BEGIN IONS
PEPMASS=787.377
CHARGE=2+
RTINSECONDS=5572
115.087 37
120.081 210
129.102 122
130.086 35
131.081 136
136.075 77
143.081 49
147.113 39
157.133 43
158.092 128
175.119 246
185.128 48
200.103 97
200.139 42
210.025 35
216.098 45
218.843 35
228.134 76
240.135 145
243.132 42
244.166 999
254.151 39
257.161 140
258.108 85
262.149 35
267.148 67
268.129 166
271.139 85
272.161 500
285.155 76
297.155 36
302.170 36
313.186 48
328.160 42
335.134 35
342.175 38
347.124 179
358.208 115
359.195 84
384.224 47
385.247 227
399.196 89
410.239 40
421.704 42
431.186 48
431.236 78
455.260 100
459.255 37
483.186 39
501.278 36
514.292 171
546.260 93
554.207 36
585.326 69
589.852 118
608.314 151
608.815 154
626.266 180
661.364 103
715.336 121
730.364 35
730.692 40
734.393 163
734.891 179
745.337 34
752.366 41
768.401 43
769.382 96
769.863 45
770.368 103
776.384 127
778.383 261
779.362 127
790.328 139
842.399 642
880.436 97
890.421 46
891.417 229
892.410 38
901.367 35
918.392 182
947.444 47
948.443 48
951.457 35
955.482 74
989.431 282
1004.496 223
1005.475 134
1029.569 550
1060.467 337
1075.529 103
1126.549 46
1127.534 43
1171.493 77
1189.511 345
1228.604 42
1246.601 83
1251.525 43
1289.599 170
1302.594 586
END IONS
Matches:
- (cam)-TILEAAQEDDQQR (prob. 0.60)
Assignments: a1 = 131.081; y1-NH3 = 158.092; y1 = 175.119; a2 = 244.166; b2-H2O = 254.151; int(AAQ) = 271.139; b2 = 272.161; b3 = 385.247; y3 = 431.236; b4 = 514.292; y4 = 546.260; b5 = 585.326; y6 = 790.328; y7-NH3 = 901.367; y7 = 918.392; y8 = 989.431; y9 = 1060.467; y10-H2O = 1171.493; y10 = 1189.511; y11 = 1302.594

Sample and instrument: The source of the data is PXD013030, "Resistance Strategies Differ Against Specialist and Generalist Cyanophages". Sample conditions: organism: Synechococcus; treatment: cyanophage infection. Digestion of the proteins employed trypsin. Data were collected with HCD fragmentation on Q Exactive.